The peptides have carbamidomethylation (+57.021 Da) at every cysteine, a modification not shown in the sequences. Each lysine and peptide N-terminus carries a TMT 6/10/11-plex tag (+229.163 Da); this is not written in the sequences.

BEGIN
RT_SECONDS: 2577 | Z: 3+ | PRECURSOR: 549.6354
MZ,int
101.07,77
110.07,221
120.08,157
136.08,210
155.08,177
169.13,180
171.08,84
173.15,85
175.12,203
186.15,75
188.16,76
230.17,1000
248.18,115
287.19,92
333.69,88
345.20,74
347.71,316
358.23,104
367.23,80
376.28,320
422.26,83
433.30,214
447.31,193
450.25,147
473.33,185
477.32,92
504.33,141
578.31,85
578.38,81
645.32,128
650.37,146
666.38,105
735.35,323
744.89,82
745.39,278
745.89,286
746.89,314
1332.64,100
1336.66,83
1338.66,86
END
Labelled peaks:
tag ion: 230.17
y1: 376.28
imm(Y): 136.08
y2: 473.33
imm(F): 120.08
b1: 358.23
b3: 578.31
imm(Q): 101.07
Top hit: QGYFVEAQPK with a sodium ion in place of a proton (+21.982 Da); the site is not settled
Probability: 0.40
Next best: another sequence or form (0.60)
Observed mass: 1645.884 Da

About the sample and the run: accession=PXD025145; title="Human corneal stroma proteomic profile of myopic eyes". The origin of the sample is Homo sapiens. Cross-sectional case-control study comparing the corneal stroma proteome of eyes with low versus high myopia, using lenticules removed during small incision lenticule extraction surgery. Nine eyes per group were pooled into three mixtures per group, labelled with TMT and analysed together in one multiplex split into fractions; key proteins were validated by PRM. Conditions of this sample: run type: fraction series; material: corneal stroma tissue (surgical lenticule); clinical group: myopia; tmt channels: low myopia (3 pools) and high myopia (3 pools); fraction: fraction 8. Digested with trypsin. Mass spectrometer Q Exactive, fragmentation HCD.